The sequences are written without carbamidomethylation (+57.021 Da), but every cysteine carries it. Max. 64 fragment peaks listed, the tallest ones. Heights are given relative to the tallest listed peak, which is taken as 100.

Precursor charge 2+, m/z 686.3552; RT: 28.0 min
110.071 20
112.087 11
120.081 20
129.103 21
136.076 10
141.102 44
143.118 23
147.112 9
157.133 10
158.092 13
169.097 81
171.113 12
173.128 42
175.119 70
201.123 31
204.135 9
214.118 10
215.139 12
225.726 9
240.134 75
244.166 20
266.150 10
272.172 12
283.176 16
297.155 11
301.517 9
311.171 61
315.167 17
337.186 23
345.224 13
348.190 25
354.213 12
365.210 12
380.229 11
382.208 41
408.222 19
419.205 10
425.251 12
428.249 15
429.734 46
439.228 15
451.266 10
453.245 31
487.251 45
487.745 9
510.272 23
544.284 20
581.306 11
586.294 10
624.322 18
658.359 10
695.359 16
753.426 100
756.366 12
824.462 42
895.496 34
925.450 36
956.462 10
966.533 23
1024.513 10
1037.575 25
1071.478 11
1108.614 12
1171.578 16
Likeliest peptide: TVFVTEAHGPASR (99%)
Modified residues: none
Formula: C60H94N18O19
Theoretical neutral mass: 1370.6943 Da
Cleavages seen: 6 of 12
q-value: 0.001
Taxon: Streptomyces peucetius
Measured neutral mass: 1370.696 Da
Assigned peaks:
110.071 20 immonium H
112.087 11 immonium R-NH3
120.081 20 immonium F
129.103 21 unknown
136.076 10 unknown
141.102 44 unknown
143.118 23 unknown
147.112 9 unknown
157.133 10 unknown
158.092 13 y1-NH3
169.097 81 unknown
171.113 12 unknown
173.128 42 a2
175.119 70 y1
201.123 31 b2
204.135 9 unknown
214.118 10 unknown
215.139 12 unknown
225.726 9 unknown
240.134 75 unknown
244.166 20 unknown
266.150 10 unknown
272.172 12 unknown
283.176 16 unknown
297.155 11 unknown
301.517 9 unknown
311.171 61 unknown
315.167 17 unknown
337.186 23 unknown
345.224 13 unknown
348.190 25 b3
354.213 12 unknown
365.210 12 unknown
380.229 11 unknown
382.208 41 unknown
408.222 19 unknown
419.205 10 unknown
425.251 12 unknown
428.249 15 unknown
429.734 46 unknown
439.228 15 unknown
451.266 10 unknown
453.245 31 unknown
487.251 45 unknown
487.745 9 unknown
510.272 23 unknown
544.284 20 unknown
581.306 11 unknown
586.294 10 y11++
624.322 18 y6
658.359 10 unknown
695.359 16 y7
753.426 100 unknown
756.366 12 unknown
824.462 42 unknown
895.496 34 unknown
925.450 36 y9
956.462 10 unknown
966.533 23 unknown
1024.513 10 y10
1037.575 25 unknown
1071.478 11 unknown
1108.614 12 unknown
1171.578 16 y11

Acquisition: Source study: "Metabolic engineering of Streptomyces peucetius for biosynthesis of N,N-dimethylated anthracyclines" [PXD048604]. Sample: Streptomyces peucetius subsp. caesius. Digestion was done with trypsin. Instrument: Q Exactive HF (fragmentation by HCD).